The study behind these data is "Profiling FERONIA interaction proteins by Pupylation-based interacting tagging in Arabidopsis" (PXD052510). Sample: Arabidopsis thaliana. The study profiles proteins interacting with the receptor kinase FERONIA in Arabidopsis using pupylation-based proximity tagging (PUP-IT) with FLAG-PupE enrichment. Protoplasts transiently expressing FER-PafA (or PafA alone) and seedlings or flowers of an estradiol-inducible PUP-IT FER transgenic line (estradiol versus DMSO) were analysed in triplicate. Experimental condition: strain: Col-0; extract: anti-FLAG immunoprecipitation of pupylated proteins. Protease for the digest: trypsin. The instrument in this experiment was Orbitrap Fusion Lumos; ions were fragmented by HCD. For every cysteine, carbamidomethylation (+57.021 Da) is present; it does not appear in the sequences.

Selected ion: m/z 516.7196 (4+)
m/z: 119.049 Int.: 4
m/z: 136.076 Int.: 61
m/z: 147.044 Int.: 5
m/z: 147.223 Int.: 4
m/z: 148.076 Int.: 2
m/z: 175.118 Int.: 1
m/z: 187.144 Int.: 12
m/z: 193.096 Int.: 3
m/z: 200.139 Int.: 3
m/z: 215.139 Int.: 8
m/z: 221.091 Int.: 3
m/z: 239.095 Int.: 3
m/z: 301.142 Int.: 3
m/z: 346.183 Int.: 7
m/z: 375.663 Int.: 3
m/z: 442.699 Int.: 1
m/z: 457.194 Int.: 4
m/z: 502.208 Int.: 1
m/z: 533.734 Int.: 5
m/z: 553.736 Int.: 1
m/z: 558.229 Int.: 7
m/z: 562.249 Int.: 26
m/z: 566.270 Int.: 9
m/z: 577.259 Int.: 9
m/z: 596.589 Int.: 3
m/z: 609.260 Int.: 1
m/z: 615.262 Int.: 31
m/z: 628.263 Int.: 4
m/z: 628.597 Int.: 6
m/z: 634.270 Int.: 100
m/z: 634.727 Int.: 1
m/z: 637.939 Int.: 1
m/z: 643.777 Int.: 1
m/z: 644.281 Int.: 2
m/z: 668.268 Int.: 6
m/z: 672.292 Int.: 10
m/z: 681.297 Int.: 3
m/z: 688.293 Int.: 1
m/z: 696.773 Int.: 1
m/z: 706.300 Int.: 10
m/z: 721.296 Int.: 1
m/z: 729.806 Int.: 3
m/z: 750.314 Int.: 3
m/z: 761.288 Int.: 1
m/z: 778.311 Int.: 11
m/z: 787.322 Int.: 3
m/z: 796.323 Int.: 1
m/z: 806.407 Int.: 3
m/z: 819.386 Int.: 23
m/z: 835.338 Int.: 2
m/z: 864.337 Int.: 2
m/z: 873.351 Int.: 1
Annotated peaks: 136.076 [Imm-Y] | 175.118 [y1+] | 193.096 [a2+] | 221.091 [b2+] | 346.183 [y4+] | 533.734 [y11++] | 553.736 [y12-NH3++] | 562.249 [y12++] | 566.270 [y6+] | 615.262 [y19+++] | 634.270 [y20+++] | 643.777 [y13++] | 672.292 [y14++] | 681.297 [y7+] | 721.296 [b7+] | 729.806 [y15++] | 750.314 [a8+] | 761.288 [b8-NH3+] | 778.311 [b8+] | 787.322 [y16++] | 796.323 [y8+]
Proposed sequence: YGGGRDDGYGGGRDDGYGGGR (very high)
Elemental formula: C83H118N30O33
Precursor mass error: +0.7 ppm
Share of listed intensity explained: 67%
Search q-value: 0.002
Order not fixed by the main ion series: G3-R5, G11-R13, G16-Y17